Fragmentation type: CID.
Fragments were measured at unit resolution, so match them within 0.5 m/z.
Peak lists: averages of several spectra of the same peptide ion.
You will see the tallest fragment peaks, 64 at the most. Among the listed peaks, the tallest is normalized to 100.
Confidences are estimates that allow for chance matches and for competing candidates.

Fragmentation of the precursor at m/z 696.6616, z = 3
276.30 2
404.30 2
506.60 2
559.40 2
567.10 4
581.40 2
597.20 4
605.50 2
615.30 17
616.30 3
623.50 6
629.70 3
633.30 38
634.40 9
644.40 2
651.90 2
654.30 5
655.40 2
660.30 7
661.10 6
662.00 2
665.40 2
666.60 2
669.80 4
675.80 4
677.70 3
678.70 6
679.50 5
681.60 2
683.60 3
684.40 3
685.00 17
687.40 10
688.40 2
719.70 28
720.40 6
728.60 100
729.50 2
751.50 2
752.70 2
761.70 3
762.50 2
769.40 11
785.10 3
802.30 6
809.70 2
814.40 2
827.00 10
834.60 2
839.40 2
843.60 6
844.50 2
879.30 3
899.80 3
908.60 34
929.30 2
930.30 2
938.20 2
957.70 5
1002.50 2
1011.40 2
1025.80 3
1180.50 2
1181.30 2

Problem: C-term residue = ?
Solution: Residue: arginine (R).

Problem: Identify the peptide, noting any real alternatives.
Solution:
* SPFSTIPLSM(ox)NQDSYQTR [99%]

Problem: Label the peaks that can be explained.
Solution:
y2	276.30
y3	404.30
b6-H2O	615.30
b6-H2O M+1	616.30
y10^2+	623.50
b6	633.30
b6 M+1	634.40
y5	654.30
y5 M+1	655.40
b12^2+	660.30
y12-H2O^2+ or y12-NH3^2+	719.70
y12^2+	728.60
y6	769.40
y13^2+	785.10

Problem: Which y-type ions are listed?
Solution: y2, y3, y5, y6, y10, y12 and y13.

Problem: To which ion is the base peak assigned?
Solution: The peak at m/z 728.60 is y12^2+: the last 12 residues (PLSMNQDSYQTR), charge 2+.

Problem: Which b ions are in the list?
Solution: b6 and b12.

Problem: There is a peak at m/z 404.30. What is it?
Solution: Ion: y3. m/z: 404.30. Corresponds to the last 3 residues (QTR), charge 1+.